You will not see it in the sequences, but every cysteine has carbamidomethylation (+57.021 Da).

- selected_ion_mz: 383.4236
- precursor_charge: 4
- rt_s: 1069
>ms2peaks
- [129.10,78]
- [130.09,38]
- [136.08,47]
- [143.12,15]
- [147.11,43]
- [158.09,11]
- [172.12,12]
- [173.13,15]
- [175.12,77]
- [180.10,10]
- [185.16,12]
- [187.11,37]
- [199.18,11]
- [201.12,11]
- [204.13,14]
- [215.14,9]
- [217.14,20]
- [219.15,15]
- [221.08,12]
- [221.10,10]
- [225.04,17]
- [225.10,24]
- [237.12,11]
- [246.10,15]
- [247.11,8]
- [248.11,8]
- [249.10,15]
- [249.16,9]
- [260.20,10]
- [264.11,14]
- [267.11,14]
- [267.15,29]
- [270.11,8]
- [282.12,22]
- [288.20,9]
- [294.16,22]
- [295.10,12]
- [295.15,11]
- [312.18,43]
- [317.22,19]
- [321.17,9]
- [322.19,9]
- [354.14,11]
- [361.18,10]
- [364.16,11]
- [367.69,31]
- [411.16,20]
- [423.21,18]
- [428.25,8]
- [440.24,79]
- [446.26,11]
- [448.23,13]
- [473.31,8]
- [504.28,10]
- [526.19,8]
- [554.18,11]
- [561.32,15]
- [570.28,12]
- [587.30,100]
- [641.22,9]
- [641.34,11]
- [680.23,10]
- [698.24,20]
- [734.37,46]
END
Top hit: GSHEN[Deamidated]GDVFFQHR (very high)
Mods: deamidation on N5 | Molecular formula: C66H91N21O22 | Calculated mass: 1529.6648 Da | Precursor mass error: +0.4 ppm | Order not fixed by the main ion series: G1-H3, G6-D7
Fragment annotation: 158.09 y1-NH3, 175.12 y1, 225.10 int SH, 249.10 int HE-H2O, 264.11 b3-H2O, 267.11 int HE, 282.12 b3, 294.16 y4²⁺, 295.15 y2-NH3, 312.18 y2, 354.14 int SHE, 367.69 y5²⁺, 411.16 b4, 423.21 y3-NH3, 440.24 y3, 526.19 b5, 570.28 y4-NH3, 587.30 y4, 680.23 b7-H2O, 698.24 b7, 734.37 y5

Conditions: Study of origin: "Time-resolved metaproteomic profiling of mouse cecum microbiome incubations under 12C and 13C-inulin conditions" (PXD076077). The digestion used trypsin. Acquisition details: instrument Orbitrap Fusion, fragmentation HCD.